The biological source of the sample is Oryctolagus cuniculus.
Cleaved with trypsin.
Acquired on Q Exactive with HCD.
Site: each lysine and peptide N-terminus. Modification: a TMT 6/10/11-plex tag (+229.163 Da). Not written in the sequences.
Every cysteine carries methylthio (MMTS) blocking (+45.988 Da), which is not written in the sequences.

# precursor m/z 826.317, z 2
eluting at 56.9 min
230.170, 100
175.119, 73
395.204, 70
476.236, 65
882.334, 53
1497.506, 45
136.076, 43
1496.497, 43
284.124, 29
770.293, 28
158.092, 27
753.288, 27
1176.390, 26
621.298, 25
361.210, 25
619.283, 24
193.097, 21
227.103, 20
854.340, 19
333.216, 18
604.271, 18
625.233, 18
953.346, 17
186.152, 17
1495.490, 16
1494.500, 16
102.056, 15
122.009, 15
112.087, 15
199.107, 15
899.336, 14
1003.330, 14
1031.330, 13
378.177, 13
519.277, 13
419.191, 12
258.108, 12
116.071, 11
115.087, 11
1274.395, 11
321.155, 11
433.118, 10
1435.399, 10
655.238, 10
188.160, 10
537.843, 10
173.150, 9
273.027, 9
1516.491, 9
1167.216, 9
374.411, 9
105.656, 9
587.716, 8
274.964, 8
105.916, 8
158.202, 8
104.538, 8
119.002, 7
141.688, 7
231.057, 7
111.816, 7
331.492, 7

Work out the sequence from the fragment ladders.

Precursor m/z = 826.317, charge = 2+, neutral mass = 1650.619 Da.

Beginning at water plus a proton (19.018), read the y ions from the C-terminus:
y1 175.119: +156.101 = R
y3 395.204: +220.085 = possibly G + Y (order not shown)
y5 621.298: +226.094 = possibly E + P (order not shown)
y6 770.293: +148.995 = C(+45.99)
y7 899.336: +129.043 = E
y9 1176.390: +277.054 = possibly C(+45.99) + Q (order not shown)
How far from the last y ion to MH+? 475.24 = possibly D + M, after taking off the terminal +229.16 (order not shown)

Take a proton (1.007) as the start and read the b series from the N-terminus:
b1 361.210: +360.203 = M with the terminal +229.16
b2 476.236: +115.026 = D
b3 625.233: +148.997 = C(+45.99)
b4 753.288: +128.055 = Q
b5 882.334: +129.046 = E
b6 1031.330: +148.996 = C(+45.99)

The steps fix MDCQEC<226.094><220.085>R, where a mass stands for residues that they leave open.

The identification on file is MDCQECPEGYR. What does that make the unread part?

226.094 Da is PE, whose residues add up to 226.095.
220.085 Da is GY, whose residues add up to 220.085.
Its calculated mass is 1650.617 Da, and the precursor gives 1650.619.

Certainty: confident, 99%
What each peak is: y1 = 175.119, y3 = 395.204, y5 = 621.298, y6 = 770.293, y7 = 899.336, y9 = 1176.390, b1 = 361.210, b2 = 476.236, b3 = 625.233, b4 = 753.288, b5 = 882.334, b6 = 1031.330, y1-NH3 = 158.092, y2-NH3 = 321.155, y3-NH3 = 378.177, y5-NH3 = 604.271, y10-NH3 = 1274.395, a1 = 333.216, a5 = 854.340, a6 = 1003.330, PE-CO internal = 199.107, PE internal = 227.103, QE internal = 258.108, PEG internal = 284.124, CPEG internal = 433.118, immonium E = 102.056, immonium R-NH3 = 112.087, immonium Y = 136.076, cleaved tag = 230.170